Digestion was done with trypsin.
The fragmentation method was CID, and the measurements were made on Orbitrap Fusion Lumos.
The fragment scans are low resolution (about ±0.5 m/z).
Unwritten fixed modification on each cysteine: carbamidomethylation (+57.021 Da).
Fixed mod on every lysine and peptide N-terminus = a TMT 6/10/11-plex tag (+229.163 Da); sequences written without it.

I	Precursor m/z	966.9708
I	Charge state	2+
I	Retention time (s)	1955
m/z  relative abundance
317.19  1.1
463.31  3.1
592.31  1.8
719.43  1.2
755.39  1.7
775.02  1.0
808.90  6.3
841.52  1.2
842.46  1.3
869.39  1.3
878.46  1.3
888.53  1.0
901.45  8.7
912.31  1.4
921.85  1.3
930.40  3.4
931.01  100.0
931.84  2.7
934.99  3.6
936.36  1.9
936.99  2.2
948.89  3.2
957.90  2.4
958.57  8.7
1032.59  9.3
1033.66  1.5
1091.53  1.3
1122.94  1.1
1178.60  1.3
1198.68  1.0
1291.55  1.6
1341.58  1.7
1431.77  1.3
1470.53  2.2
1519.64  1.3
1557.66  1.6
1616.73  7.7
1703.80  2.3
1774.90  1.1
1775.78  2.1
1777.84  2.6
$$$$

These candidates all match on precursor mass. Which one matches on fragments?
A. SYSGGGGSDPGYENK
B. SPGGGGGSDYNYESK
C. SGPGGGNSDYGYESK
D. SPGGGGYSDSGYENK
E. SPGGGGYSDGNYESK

Select B (SPGGGGGSDYNYESK). Matching the b and y ions to the spectrum gives 5 for A, 15 for B, 12 for C, 6 for D and 13 for E.

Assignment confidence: high
Ions assigned:
317.19	b1
463.31	y2
592.31	y3
755.39	y4
808.90	y14^2
901.45	b9
957.90	parent-H2O^2
1032.59	y6
1033.66	y6+i
1178.60	b11
1341.58	b12
1470.53	b13
1557.66	b14
1616.73	y14